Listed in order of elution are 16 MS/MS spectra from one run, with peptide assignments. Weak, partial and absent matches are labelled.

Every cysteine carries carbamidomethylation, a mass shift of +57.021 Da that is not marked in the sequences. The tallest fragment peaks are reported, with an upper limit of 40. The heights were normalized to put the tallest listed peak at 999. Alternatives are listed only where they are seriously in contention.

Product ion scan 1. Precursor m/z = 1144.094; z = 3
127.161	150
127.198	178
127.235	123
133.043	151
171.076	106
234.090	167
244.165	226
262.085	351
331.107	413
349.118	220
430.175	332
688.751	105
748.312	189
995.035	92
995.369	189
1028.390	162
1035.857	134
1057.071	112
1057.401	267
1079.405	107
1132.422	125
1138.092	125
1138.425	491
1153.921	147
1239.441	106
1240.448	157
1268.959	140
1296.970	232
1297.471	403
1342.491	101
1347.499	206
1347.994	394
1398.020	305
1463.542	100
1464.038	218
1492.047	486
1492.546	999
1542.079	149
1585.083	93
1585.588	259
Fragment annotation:
m/z 133.04: a1
m/z 234.09: a2
m/z 244.17: y2
m/z 262.09: b2
m/z 331.11: b3-H2O
m/z 349.12: b3
m/z 430.18: b4-H2O
m/z 688.75: y11++
m/z 748.31: y6
m/z 1035.86: y17++
m/z 1057.07: y29+++
m/z 1057.40: y29+++ 13C
m/z 1079.41: y9
m/z 1138.09: precursor-H2O+++
m/z 1138.43: precursor-NH3+++
m/z 1153.92: y19++
m/z 1239.44: y10
m/z 1240.45: y10 13C
m/z 1296.97: y23++
m/z 1297.47: y23++ 13C
m/z 1347.50: y24++
m/z 1347.99: y24++ 13C
m/z 1398.02: y25++
m/z 1463.54: y26++
m/z 1464.04: y26++ 13C
m/z 1492.05: y27++
m/z 1492.55: y27++ 13C
m/z 1585.08: y29++
m/z 1585.59: y29++ 13C
Likeliest peptide: CTSVGMTTGGGN(deam)HVTCSCGEHCGCNPCSCPK, very likely, 85%
Molecular formula: C128H204N44O51S8

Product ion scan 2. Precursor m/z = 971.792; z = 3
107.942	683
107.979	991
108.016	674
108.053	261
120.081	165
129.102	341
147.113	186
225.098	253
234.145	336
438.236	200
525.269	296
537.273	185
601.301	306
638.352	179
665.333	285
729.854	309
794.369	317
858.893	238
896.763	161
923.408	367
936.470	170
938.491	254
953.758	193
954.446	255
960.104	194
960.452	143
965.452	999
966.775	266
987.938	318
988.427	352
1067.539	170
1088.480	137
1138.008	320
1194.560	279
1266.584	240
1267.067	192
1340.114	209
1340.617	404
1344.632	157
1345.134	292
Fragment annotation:
m/z 120.08: imm. F
m/z 129.10: y1-H2O
m/z 147.11: y1
m/z 225.10: b2
m/z 234.15: y2
m/z 438.24: y4
m/z 525.27: y5
m/z 537.27: b10++
m/z 601.30: b11++
m/z 638.35: y6
m/z 665.33: b12++
m/z 729.85: b13++
m/z 794.37: b14++
m/z 858.89: b15++
m/z 896.76: y25+++
m/z 923.41: b16++
m/z 936.47: b9
m/z 938.49: y10
m/z 965.45: precursor-H2O+++
m/z 987.94: b17++
m/z 1067.54: y11
m/z 1088.48: b20++
m/z 1138.01: b21++
m/z 1194.56: b22++
m/z 1266.58: b24++
m/z 1340.11: b25++
m/z 1340.62: b25++ 13C
m/z 1344.63: y25++
m/z 1345.13: y25++ 13C
Likeliest peptide: SHGGRKQGQHQQEEEEEGGSVLSGFSK as its M+1 isotope, near certain, 99%
Molecular formula: C119H186N40O46

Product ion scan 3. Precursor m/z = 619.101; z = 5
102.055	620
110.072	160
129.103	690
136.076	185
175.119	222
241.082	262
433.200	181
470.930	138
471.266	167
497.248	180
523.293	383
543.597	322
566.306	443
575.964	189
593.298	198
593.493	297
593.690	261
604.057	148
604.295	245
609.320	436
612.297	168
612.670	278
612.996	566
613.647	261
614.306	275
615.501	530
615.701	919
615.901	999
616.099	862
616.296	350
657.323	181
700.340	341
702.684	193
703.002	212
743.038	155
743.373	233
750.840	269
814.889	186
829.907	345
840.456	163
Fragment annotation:
m/z 102.06: a1
m/z 110.07: imm. H
m/z 175.12: y1
m/z 433.20: b7++
m/z 470.93: y11+++
m/z 471.27: y11+++ 13C
m/z 497.25: b8++
m/z 575.96: y14+++
m/z 614.31: y15+++
m/z 615.50: precursor-H2O^5
m/z 615.70: precursor-NH3^5
m/z 615.90: precursor-NH3^5 13C
m/z 616.10: precursor-NH3^5 13C2
m/z 616.30: precursor-NH3^5 13C3
m/z 657.32: y16+++
m/z 700.34: y17+++
m/z 743.04: y18+++
m/z 743.37: y18+++ 13C
Likeliest peptide: ERQQHGEKEEDEGEQPRPFP(ox)FPRPR, long shot, 5%; else ERQQHGEKEEDEGEQPRPFPFP(ox)RPR, long shot, 5%; else ERQQHGEKEEDEGEQPRPFPFPRP(ox)R, long shot, 5%; else ERQQHGEKEEDEGEQP(ox)RPFPFPRPR, long shot, 5%
The fragments leave the site open.

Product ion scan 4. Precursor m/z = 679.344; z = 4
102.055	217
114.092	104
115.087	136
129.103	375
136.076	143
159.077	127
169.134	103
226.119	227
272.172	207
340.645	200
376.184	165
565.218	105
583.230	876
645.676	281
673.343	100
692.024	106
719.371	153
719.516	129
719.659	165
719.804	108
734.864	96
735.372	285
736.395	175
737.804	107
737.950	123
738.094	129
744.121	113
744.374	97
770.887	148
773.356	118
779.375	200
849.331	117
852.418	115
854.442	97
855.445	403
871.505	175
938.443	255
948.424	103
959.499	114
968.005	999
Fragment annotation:
m/z 102.06: a1
m/z 129.10: y1-H2O
m/z 136.08: imm. Y
m/z 226.12: int PQ
m/z 340.65: b6++
m/z 565.22: b5-H2O
m/z 583.23: b5
m/z 645.68: y17+++
m/z 855.45: y15++
m/z 871.51: y8
m/z 959.50: y17-NH3++
m/z 968.01: y17++
Likeliest peptide: EHAMNPVPQFTSPDYKPSNKLQGK as its M+1 isotope, toss-up, 60%

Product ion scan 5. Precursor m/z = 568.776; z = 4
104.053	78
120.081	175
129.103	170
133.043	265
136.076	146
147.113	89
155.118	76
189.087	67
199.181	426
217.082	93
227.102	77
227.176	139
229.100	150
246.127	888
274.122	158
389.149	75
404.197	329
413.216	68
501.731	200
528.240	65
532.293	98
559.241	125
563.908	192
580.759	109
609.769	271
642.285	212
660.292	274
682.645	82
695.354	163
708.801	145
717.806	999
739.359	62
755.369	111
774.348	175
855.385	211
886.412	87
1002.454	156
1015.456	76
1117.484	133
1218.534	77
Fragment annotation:
m/z 104.05: imm. M
m/z 129.10: y1-H2O
m/z 136.08: imm. Y
m/z 147.11: y1
m/z 199.18: a2
m/z 227.18: b2
m/z 413.22: y3
m/z 528.24: y4
m/z 642.29: y5
m/z 682.65: y17+++
m/z 755.37: y6
m/z 886.41: y7
m/z 1015.46: y8
Likeliest peptide: LLPEKGTPEYEEMINN(deam)HEK, very likely, 85%
Molecular formula: C99H154N24O35S

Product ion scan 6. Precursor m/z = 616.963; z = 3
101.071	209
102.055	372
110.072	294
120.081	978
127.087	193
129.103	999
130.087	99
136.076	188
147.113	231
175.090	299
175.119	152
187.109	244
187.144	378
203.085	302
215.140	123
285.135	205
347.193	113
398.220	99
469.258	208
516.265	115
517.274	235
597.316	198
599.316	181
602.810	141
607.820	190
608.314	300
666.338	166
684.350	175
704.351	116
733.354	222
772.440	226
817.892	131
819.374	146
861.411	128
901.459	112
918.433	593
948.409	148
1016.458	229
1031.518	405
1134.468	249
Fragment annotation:
m/z 102.06: imm. E
m/z 120.08: imm. F
m/z 175.12: y1
m/z 187.11: a2
m/z 517.27: y4
m/z 599.32: y5-NH3
m/z 772.44: y7
m/z 817.89: y14++
m/z 819.37: b7
m/z 948.41: b8
m/z 1134.47: b10
Likeliest peptide: DVGRFDEEEGVVNVER, very likely, 90%
Molecular formula: C77H121N23O30
Peptide ends: one end was not made by the enzyme

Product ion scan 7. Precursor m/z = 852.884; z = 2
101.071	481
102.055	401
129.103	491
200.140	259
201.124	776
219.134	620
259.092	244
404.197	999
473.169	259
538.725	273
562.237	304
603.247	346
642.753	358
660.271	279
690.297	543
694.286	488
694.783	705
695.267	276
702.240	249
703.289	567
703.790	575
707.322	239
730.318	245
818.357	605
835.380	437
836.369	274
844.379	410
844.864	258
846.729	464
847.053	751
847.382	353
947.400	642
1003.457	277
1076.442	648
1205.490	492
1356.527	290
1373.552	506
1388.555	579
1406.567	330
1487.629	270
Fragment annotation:
m/z 101.07: imm. Q
m/z 102.06: y1-H2O
m/z 200.14: a2
m/z 201.12: y2-H2O
m/z 219.13: y2
m/z 844.38: precursor-NH3++
m/z 1356.53: b13-NH3
m/z 1373.55: b13
Likeliest peptide: NLQGENEEEDSGAIVT, toss-up, 60%

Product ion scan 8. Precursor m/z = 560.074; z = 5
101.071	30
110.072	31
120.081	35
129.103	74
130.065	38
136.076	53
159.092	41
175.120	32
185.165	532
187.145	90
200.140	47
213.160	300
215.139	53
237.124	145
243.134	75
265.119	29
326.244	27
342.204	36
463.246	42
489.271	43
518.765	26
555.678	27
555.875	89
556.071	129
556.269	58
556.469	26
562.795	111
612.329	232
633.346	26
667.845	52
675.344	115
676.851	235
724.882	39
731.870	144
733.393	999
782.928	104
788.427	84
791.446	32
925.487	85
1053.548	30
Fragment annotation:
m/z 110.07: imm. H
m/z 120.08: imm. F
m/z 129.10: y1-H2O
m/z 136.08: imm. Y
m/z 159.09: imm. W
m/z 237.12: a2
m/z 265.12: b2
m/z 489.27: y9++
m/z 556.47: precursor-H2O^5
Likeliest peptide: TYNIFDHDPDFKNPN(deam)GWSTAVTKK, long shot, 30%; else TYNIFDHDPDFKNPNGWSTAVTKK as its M+1 isotope, long shot, 5%
Deamidation and a 13C precursor both add about 1 Da.

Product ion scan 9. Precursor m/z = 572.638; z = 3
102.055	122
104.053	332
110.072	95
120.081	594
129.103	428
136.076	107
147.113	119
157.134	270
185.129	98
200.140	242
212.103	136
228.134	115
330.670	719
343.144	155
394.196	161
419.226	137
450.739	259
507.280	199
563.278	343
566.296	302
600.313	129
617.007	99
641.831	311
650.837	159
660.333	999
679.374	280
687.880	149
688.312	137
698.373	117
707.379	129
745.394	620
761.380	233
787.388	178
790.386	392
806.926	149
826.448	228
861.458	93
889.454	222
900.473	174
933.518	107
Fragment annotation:
m/z 120.08: imm. F
m/z 129.10: y1-H2O
m/z 147.11: y1
m/z 419.23: y4
m/z 566.30: y5
m/z 679.37: y6
m/z 790.39: b7
m/z 826.45: y7
m/z 861.46: a8
m/z 889.45: b8
Likeliest peptide: FVRGDSQVFLFANSK as its M+1 isotope, very likely, 90%
Molecular formula: C79H119N21O22

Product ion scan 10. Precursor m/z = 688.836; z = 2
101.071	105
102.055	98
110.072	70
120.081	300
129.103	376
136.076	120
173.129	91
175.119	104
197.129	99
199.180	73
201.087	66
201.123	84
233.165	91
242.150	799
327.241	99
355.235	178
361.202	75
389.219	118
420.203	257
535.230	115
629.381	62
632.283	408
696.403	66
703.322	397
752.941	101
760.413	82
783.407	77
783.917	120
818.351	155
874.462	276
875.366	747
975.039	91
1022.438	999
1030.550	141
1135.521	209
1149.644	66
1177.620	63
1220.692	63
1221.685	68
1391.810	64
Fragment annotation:
m/z 101.07: a2
m/z 120.08: imm. F
m/z 175.12: y1
m/z 242.15: b3
m/z 327.24: a4
m/z 355.24: b4
m/z 420.20: y3
m/z 535.23: y4
m/z 632.28: y5
m/z 703.32: y6
m/z 818.35: y7
m/z 875.37: y8
m/z 1022.44: y9
m/z 1135.52: y10
Likeliest peptide: GAIIFGDAPN(deam)NMR, near certain, 98%
Molecular formula: C59H93N17O19S

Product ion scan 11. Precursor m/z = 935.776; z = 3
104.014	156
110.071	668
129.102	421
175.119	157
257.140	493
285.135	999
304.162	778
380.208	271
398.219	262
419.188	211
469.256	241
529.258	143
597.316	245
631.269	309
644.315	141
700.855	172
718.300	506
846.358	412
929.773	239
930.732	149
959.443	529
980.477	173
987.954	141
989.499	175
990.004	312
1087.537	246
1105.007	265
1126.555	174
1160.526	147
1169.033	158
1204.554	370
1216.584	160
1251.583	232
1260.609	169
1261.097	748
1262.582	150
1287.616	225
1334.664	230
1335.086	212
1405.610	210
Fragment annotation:
m/z 110.07: imm. H
m/z 175.12: y1
m/z 257.14: a2
m/z 285.14: b2
m/z 304.16: y2
m/z 380.21: b3-H2O
m/z 398.22: b3
m/z 419.19: y3
m/z 469.26: b4
m/z 597.32: b5
m/z 631.27: y5
m/z 644.32: y11++
m/z 700.86: y12++
m/z 718.30: y6
m/z 846.36: y7
m/z 929.77: precursor-H2O+++
m/z 959.44: y8
m/z 980.48: b17++
m/z 987.95: y17++
m/z 1087.54: y9
m/z 1105.01: y19++
m/z 1160.53: y20-NH3++
m/z 1169.03: y20++
m/z 1204.55: y21++
m/z 1216.58: y10
m/z 1251.58: b22++
m/z 1261.10: y22++
m/z 1287.62: y11
m/z 1405.61: b12
Likeliest peptide: HFLAQSFNTN(deam)EDIAEKLQSPDDER, toss-up, 60%; else HFLAQSFN(deam)TNEDIAEKLQSPDDER, long shot, 35%
The fragments leave the site open.

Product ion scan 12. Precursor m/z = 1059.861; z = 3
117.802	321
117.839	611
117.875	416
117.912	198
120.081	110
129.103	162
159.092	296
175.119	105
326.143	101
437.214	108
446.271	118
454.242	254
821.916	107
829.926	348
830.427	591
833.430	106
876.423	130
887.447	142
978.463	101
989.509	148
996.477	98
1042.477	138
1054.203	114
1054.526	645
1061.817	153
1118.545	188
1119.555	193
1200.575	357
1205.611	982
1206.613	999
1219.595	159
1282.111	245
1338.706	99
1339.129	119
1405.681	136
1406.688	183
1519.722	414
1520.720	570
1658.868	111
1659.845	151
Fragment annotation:
m/z 120.08: imm. F
m/z 159.09: imm. W
m/z 175.12: y1
m/z 326.14: int NPN
m/z 446.27: y4
m/z 454.24: int PNNK
m/z 829.93: y15++
m/z 830.43: y15++ 13C
m/z 833.43: y8
m/z 876.42: b8
m/z 978.46: b17-NH3++
m/z 989.51: b9
m/z 1118.55: b10
m/z 1119.56: b10 13C
m/z 1205.61: y11
m/z 1206.61: y11 13C
m/z 1219.60: b11
m/z 1405.68: b12
m/z 1406.69: b12 13C
m/z 1519.72: b13
m/z 1520.72: b13 13C
Likeliest peptide: RIESEGGFIETWNPNNKPFQCAGVALSR, very likely, 90%
Molecular formula: C139H213N41O43S
Peptide ends: one end was not made by the enzyme

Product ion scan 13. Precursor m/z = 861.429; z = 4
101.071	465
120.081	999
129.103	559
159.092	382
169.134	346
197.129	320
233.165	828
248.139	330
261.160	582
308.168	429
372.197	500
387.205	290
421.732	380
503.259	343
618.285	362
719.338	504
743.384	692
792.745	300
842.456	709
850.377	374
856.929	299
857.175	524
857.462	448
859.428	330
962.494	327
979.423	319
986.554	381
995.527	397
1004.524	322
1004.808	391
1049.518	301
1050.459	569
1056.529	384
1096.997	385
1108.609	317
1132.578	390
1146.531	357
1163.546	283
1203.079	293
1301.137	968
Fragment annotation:
m/z 101.07: imm. Q
m/z 129.10: y1-H2O
m/z 159.09: imm. W
m/z 308.17: b5++
m/z 372.20: b6++
m/z 421.73: b7++
m/z 743.38: b6
m/z 842.46: b7
m/z 856.93: precursor-H2O++++
m/z 857.18: precursor-NH3++++
m/z 1097.00: y18++
m/z 1146.53: y19++
m/z 1203.08: y20++
m/z 1301.14: y22++
Likeliest peptide: RTPLM(ox)QVPVLVDLN(deam)GNHLWVNCEQQYSSK, long shot, 35%; else RTPLM(ox)QVPVLVDLNGN(deam)HLWVNCEQQYSSK, long shot, 5%
The fragments leave the site open.

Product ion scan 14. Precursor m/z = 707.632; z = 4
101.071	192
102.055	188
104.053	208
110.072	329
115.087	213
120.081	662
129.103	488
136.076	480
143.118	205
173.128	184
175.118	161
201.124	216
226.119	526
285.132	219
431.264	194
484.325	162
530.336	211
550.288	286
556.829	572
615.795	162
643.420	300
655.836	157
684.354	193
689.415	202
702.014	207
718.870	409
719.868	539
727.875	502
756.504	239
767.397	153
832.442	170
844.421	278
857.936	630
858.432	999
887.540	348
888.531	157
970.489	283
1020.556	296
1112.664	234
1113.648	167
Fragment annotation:
m/z 101.07: imm. Q
m/z 104.05: imm. M
m/z 110.07: imm. H
m/z 129.10: y1-H2O
m/z 136.08: imm. Y
m/z 226.12: int PQ
m/z 431.26: y4
m/z 530.34: y5
m/z 556.83: y10++
m/z 643.42: y6
m/z 684.35: b12++
m/z 718.87: b13-H2O++
m/z 727.88: b13++
m/z 756.50: y7
m/z 767.40: b14-H2O++
m/z 832.44: b22+++
m/z 857.94: b15++
m/z 858.43: b15++ 13C
m/z 887.54: y8
m/z 970.49: b17++
m/z 1020.56: b9
m/z 1112.66: y10
Likeliest peptide: TLN(deam)RNGLHLPSYSPYPQMIIVVQGK as its M+1 isotope, very likely, 90%
Molecular formula: C128H204N34O36S

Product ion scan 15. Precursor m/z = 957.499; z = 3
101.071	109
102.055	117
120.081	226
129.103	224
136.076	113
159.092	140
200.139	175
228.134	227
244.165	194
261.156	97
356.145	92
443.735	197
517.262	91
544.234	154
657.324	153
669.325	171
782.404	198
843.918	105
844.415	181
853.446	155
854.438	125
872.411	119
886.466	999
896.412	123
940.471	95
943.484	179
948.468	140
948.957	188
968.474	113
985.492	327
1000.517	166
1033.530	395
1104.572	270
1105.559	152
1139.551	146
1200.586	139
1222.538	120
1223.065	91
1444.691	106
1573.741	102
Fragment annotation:
m/z 101.07: imm. Q
m/z 102.06: imm. E
m/z 120.08: imm. F
m/z 129.10: y1-H2O
m/z 200.14: int QV-CO
m/z 228.13: int QV
m/z 443.74: y9++
m/z 517.26: y10++
m/z 544.23: b5
m/z 657.32: b6
m/z 844.42: a8
m/z 872.41: b8
m/z 886.47: y9
m/z 943.48: y18++
m/z 968.47: b9-NH3
m/z 985.49: b9
m/z 1033.53: y10
m/z 1104.57: y11
Likeliest peptide: SQDNVISQIPSQVQELAFPGSAQAVEK, very likely, 90%
Molecular formula: C124H200N34O44
Peptide ends: one end was not made by the enzyme

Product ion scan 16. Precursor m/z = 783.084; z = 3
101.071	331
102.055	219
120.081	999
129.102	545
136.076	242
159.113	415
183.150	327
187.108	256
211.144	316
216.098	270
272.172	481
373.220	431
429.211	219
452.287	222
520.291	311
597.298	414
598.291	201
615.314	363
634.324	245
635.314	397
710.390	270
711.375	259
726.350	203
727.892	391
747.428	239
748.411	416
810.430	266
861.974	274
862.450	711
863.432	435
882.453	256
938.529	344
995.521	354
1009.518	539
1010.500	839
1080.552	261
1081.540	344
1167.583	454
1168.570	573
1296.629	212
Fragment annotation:
m/z 101.07: imm. Q
m/z 120.08: imm. F
m/z 159.11: a2
m/z 183.15: int LP-CO
m/z 187.11: b2
m/z 211.14: int LP
m/z 216.10: int SQ
m/z 272.17: y2
m/z 373.22: y3
m/z 429.21: int VSQN
m/z 452.29: int PLLQ
m/z 520.29: y4
m/z 597.30: b6-H2O
m/z 598.29: b6-NH3
m/z 615.31: b6
m/z 635.31: y5
m/z 710.39: b7-H2O
m/z 711.38: b7-NH3
m/z 748.41: y6
m/z 810.43: y14++
m/z 863.43: y7
m/z 938.53: b9
m/z 1010.50: y8
m/z 1081.54: y9
m/z 1168.57: y10
m/z 1296.63: y11
Likeliest peptide: SVSQNVLPLLQSAFDLN(deam)FTPR, very likely, 95%
Molecular formula: C106H167N27O33

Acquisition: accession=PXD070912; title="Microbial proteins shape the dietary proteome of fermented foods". Recorded for this sample: material: tempeh; extract: SDS lysate, S-Trap tryptic peptides. The digest was prepared with trypsin. Note that the data were acquired on Orbitrap Exploris 480 with HCD fragmentation.